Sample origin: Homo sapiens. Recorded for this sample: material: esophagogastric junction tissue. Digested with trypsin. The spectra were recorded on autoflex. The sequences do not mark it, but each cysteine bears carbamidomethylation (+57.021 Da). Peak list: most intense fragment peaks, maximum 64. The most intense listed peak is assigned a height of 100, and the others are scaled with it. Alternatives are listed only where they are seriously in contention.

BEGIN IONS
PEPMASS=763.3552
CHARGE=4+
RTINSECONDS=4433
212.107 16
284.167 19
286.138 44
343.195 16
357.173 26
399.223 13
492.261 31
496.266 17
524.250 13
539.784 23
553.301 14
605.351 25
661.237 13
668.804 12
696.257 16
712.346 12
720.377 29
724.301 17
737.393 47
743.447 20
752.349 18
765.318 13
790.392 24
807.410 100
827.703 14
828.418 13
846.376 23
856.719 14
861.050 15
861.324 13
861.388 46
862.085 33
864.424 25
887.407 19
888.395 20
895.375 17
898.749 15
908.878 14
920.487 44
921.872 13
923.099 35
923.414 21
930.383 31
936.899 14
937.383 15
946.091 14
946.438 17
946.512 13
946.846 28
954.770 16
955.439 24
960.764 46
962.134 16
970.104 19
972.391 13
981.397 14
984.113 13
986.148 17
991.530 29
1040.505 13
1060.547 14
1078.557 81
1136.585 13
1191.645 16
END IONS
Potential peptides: {"VADALTNAVAHVDDM[Oxidation]PNALSALSDLHAHK, carrying a calcium ion in place of two protons (+37.947 Da) at an undetermined site": "90%"}
Fragment ions:
| m/z | ion |
|---|---|
| 284.167 | y2 +HK |
| 492.261 | y4 +HA |
| 605.351 | y5 +L |
| 720.377 | y6 +D |
| 807.410 | y7 +S |
| 920.487 | y8 +L |
| 991.530 | y9 +A |
| 496.266 | y9^2 |
| 1078.557 | y10 +S |
| 539.784 | y10^2 |
| 1191.645 | y11 +L |
| 737.393 | y14^2 +PNA |
| 887.407 | y16^2 +D[Cation:Ca]M[Oxidation] |
| 861.050 | y24^3 |
| 898.749 | y25^3 +L |
| 960.764 | y27^3 +DA |
| 286.138 | b3 +VAD |
| 357.173 | b4 +A |
| 930.383 | b18^2 |
| 923.099 | b27^3 |
| 790.392 | y7-NH3 |
| 1060.547 | y10-H2O |
| 553.301 | b6-H2O |
| 921.872 | b18-NH3^2 |
| 343.195 | internal-ALSA |
| 861.388 | y24^3+i |